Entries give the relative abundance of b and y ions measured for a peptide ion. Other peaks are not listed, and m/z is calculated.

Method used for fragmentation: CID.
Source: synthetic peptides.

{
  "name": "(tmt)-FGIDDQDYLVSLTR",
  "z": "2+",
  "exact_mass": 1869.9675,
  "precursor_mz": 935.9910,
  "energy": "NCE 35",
  "ions": [[377.239, 11, "b1"], [389.251, 2, "y3"], [434.260, 12, "b2"], [476.283, 8, "y4"], [547.344, 17, "b3"], [575.351, 4, "y5"], [662.371, 78, "b4"], [688.435, 6, "y6"], [777.398, 80, "b5"], [851.499, 100, "y7"], [905.457, 9, "b6"], [966.525, 5, "y8"], [1020.484, 88, "b7"], [1094.584, 71, "y9"], [1183.547, 16, "b8"], [1209.611, 69, "y10"], [1296.631, 16, "b9"], [1324.638, 23, "y11"], [1395.699, 19, "b10"], [1437.722, 4, "y12"], [1482.731, 4, "b11"], [1494.743, 24, "y13"], [1595.815, 2, "b12"], [1696.863, 7, "b13"]]
}

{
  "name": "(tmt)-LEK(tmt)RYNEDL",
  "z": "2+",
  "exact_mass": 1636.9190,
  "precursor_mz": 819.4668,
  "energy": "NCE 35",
  "ions": [[472.297, 5, "b2"], [493.332, 2, "b4++"], [574.863, 1, "b5++"], [583.822, 9, "y7++"], [631.885, 2, "b6++"], [696.406, 11, "b7++"], [753.919, 100, "b8++"], [1166.637, 4, "y7"], [1295.679, 1, "y8"]]
}

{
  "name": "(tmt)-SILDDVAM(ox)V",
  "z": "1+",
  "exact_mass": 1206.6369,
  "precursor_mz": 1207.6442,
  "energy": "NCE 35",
  "ions": [[430.286, 7, "b2"], [543.370, 12, "b3"], [658.397, 59, "b4"], [773.424, 100, "b5"], [778.365, 1, "y7"], [872.493, 76, "b6"], [891.449, 1, "y8"], [943.530, 79, "b7"], [1090.565, 48, "b8"]]
}

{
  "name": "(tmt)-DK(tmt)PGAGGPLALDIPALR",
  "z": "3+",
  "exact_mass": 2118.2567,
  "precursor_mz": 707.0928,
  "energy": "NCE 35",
  "ions": [[345.197, 12, "b1"], [351.731, 5, "b2++"], [428.768, 3, "b4++"], [456.293, 10, "y4"], [464.287, 7, "b5++"], [492.798, 6, "b6++"], [521.308, 18, "b7++"], [539.835, 3, "y10++"], [568.345, 2, "y11++"], [569.377, 91, "y5"], [626.377, 23, "b9++"], [661.895, 25, "b10++"], [684.404, 10, "y6"], [718.437, 9, "b11++"], [775.951, 100, "b12++"], [797.488, 11, "y7"], [832.493, 15, "b13++"], [868.525, 10, "y8"], [881.019, 1, "b14++"], [888.041, 19, "y16++"], [916.538, 4, "b15++"], [927.566, 2, "b5"], [973.080, 4, "b16++"], [981.609, 15, "y9"], [984.588, 2, "b6"], [1041.609, 4, "b7"], [1078.662, 5, "y10"], [1135.683, 2, "y11"], [1192.705, 3, "y12"], [1320.763, 1, "y14"], [1417.816, 3, "y15"]]
}

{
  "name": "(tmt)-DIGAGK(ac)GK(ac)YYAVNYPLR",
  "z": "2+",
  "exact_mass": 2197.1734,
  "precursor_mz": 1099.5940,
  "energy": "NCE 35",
  "ions": [[345.197, 42, "b1"], [385.256, 22, "y3"], [458.281, 47, "b2"], [498.269, 5, "y8++"], [515.303, 23, "b3"], [548.319, 3, "y4"], [586.340, 14, "b4"], [643.361, 21, "b5"], [662.362, 43, "y5"], [761.430, 14, "y6"], [813.467, 48, "b6"], [832.468, 50, "y7"], [870.488, 29, "b7"], [907.470, 8, "b14++"], [995.531, 39, "y8"], [1012.538, 9, "b16++"], [1040.594, 55, "b8"], [1158.594, 71, "y9"], [1203.657, 20, "b9"], [1328.700, 14, "y10"], [1366.720, 17, "b10"], [1385.721, 100, "y11"], [1437.758, 18, "b11"], [1536.826, 62, "b12"], [1555.827, 40, "y12"], [1612.848, 64, "y13"], [1650.869, 32, "b13"], [1683.885, 32, "y14"], [1740.907, 36, "y15"], [1853.991, 40, "y16"], [1910.985, 4, "b15"]]
}

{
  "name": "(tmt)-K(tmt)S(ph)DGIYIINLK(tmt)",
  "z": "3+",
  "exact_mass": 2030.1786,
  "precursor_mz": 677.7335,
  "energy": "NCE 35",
  "ions": [[245.184, 1, "y2++"], [294.218, 8, "b1++"], [302.205, 3, "y3++"], [358.747, 8, "y4++"], [376.276, 71, "y1"], [377.717, 29, "b2++"], [415.289, 4, "y5++"], [435.230, 79, "b3++"], [463.741, 33, "b4++"], [489.360, 39, "y2"], [496.821, 5, "y6++"], [520.283, 89, "b5++"], [553.363, 46, "y7++"], [587.428, 30, "b1"], [601.815, 73, "b6++"], [603.403, 100, "y3"], [639.387, 94, "y9++"], [658.357, 95, "b7++"], [714.899, 72, "b8++"], [716.487, 84, "y4"], [722.886, 30, "y10++"], [754.426, 1, "b2"], [771.920, 36, "b9++"], [828.462, 33, "b10++"], [829.571, 52, "y5"], [869.453, 4, "b3"], [926.475, 2, "b4"], [992.634, 68, "y6"], [1039.559, 3, "b5"], [1105.718, 5, "y7"], [1162.740, 38, "y8"], [1202.622, 2, "b6"], [1277.767, 8, "y9"]]
}

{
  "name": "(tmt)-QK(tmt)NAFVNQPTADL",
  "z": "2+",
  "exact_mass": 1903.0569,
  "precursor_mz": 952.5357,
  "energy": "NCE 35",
  "ions": [[358.229, 1, "b1"], [516.266, 23, "y5"], [573.855, 10, "b6++"], [630.877, 19, "b7++"], [644.325, 2, "y6"], [694.906, 94, "b8++"], [715.487, 6, "b2"], [743.433, 5, "b9++"], [758.368, 4, "y7"], [773.925, 4, "y12++"], [793.956, 30, "b10++"], [829.530, 41, "b3"], [857.436, 3, "y8"], [886.988, 100, "b12++"], [900.567, 10, "b4"], [1004.505, 2, "y9"], [1047.635, 16, "b5"], [1075.542, 1, "y10"], [1146.703, 27, "b6"], [1260.746, 18, "b7"], [1388.805, 48, "b8"], [1546.843, 1, "y12"], [1657.943, 1, "b11"]]
}

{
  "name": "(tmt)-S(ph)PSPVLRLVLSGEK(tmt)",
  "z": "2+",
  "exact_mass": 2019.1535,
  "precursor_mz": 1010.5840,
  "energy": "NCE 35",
  "ions": [[376.276, 41, "y1"], [397.169, 12, "b1"], [487.808, 3, "y7++"], [494.221, 1, "b2"], [505.318, 5, "y2"], [523.784, 4, "b7++"], [562.340, 14, "y3"], [580.326, 2, "b8++"], [581.253, 3, "b3"], [622.400, 1, "y9++"], [629.860, 3, "b9++"], [649.372, 19, "y4"], [671.935, 4, "y10++"], [678.306, 3, "b4"], [720.461, 19, "y11++"], [729.918, 5, "b11++"], [758.429, 3, "b12++"], [762.456, 15, "y5"], [763.977, 6, "y12++"], [777.375, 8, "b5"], [812.503, 100, "y13++"], [822.950, 42, "b13++"], [861.524, 15, "y6"], [890.459, 8, "b6"], [974.608, 24, "y7"], [1046.560, 5, "b7"], [1130.709, 6, "y8"], [1159.644, 7, "b8"], [1243.794, 8, "y9"], [1258.712, 7, "b9"], [1342.862, 2, "y10"], [1371.796, 7, "b10"], [1439.915, 28, "y11"], [1624.000, 40, "y13"], [1644.892, 14, "b13"]]
}

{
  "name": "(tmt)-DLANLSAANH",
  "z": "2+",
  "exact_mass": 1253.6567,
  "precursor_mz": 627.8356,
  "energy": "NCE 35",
  "ions": [[270.120, 21, "y2"], [341.157, 11, "y3"], [345.197, 12, "b1"], [399.199, 2, "y8++"], [412.194, 13, "y4"], [458.281, 10, "b2"], [499.226, 16, "y5"], [529.318, 15, "b3"], [612.310, 26, "y6"], [643.361, 22, "b4"], [726.353, 7, "y7"], [756.445, 38, "b5"], [797.390, 3, "y8"], [843.477, 41, "b6"], [910.474, 7, "y9"], [914.514, 33, "b7"], [985.552, 77, "b8"], [1099.594, 100, "b9"]]
}

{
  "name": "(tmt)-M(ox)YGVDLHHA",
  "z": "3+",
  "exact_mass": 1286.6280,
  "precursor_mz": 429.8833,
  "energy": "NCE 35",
  "ions": [[182.590, 2, "y3++"], [227.114, 9, "y2"], [239.132, 23, "y4++"], [296.646, 52, "y5++"], [346.180, 14, "y6++"], [364.173, 25, "y3"], [374.690, 8, "y7++"], [377.206, 17, "b1"], [456.222, 1, "y8++"], [477.257, 22, "y4"], [531.268, 6, "b7++"], [540.269, 20, "b2"], [592.284, 100, "y5"], [597.290, 62, "b3"], [599.797, 17, "b8++"], [691.352, 14, "y6"], [696.359, 18, "b4"], [748.374, 3, "y7"], [811.386, 14, "b5"]]
}

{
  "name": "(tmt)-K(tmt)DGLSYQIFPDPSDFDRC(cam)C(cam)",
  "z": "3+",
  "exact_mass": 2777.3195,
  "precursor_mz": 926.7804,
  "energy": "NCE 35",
  "ions": [[351.731, 9, "b2++"], [380.242, 1, "b3++"], [436.655, 2, "y6++"], [480.300, 4, "b5++"], [495.180, 7, "y3"], [528.697, 5, "y8++"], [561.832, 10, "b6++"], [587.428, 1, "b1"], [610.207, 2, "y4"], [625.861, 98, "b7++"], [634.737, 9, "y10++"], [682.403, 64, "b8++"], [702.455, 6, "b2"], [708.271, 7, "y11++"], [755.937, 100, "b9++"], [757.276, 24, "y5"], [759.477, 2, "b3"], [804.464, 3, "b10++"], [861.977, 67, "b11++"], [872.303, 10, "y6"], [959.335, 4, "y7"], [1011.533, 8, "b14++"], [1038.943, 2, "y17++"], [1056.387, 96, "y8"], [1122.656, 3, "b6"], [1142.581, 8, "b16++"], [1171.414, 4, "y9"], [1220.631, 1, "b17++"], [1250.714, 7, "b7"], [1268.467, 45, "y10"], [1363.799, 9, "b8"], [1415.536, 14, "y11"], [1510.867, 7, "b9"], [1528.620, 3, "y12"]]
}